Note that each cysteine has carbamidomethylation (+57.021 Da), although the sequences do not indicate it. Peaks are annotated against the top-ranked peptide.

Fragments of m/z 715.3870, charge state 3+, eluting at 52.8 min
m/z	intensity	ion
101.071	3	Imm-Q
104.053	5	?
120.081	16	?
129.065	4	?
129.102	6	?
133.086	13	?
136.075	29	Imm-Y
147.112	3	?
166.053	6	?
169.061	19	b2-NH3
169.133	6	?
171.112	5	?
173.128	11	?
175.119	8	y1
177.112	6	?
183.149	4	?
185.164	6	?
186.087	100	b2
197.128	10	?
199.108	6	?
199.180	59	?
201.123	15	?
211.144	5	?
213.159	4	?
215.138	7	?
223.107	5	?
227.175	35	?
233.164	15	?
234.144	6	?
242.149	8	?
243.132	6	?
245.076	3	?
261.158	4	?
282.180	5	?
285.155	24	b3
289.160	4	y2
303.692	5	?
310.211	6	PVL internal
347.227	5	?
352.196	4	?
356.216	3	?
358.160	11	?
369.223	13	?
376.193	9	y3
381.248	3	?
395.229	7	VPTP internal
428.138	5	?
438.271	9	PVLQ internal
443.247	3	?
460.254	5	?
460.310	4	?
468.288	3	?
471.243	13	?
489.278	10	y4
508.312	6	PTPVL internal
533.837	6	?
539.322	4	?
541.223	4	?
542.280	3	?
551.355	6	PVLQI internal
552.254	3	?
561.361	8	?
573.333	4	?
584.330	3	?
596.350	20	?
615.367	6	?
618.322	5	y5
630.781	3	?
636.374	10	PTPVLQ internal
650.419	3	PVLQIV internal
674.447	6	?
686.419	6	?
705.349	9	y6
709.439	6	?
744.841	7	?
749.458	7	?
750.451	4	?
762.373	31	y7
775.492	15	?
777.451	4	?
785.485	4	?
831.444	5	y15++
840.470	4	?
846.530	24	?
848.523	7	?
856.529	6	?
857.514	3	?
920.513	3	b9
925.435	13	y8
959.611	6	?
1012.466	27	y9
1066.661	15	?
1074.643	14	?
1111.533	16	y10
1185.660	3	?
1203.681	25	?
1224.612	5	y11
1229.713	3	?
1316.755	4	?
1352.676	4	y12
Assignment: GQVPTPVLQIVSYGSEISNR
ID confidence: secure
Molecular formula: C94H154N26O31
Intensity explained: 38%
Cleavages seen: 15 of 19
Measured neutral mass: 2143.139 Da

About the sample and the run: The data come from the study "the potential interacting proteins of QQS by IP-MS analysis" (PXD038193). The sample derives from Arabidopsis thaliana. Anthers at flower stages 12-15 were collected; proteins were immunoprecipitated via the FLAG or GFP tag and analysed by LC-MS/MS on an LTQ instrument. Sample details: material: anthers; time: flower stage 12-15; genotype: QQS overexpression (35S:QQS-Flag); extract: anti-FLAG immunoprecipitation. Proteins were proteolysed with trypsin. Acquisition details: instrument LTQ, fragmentation HCD.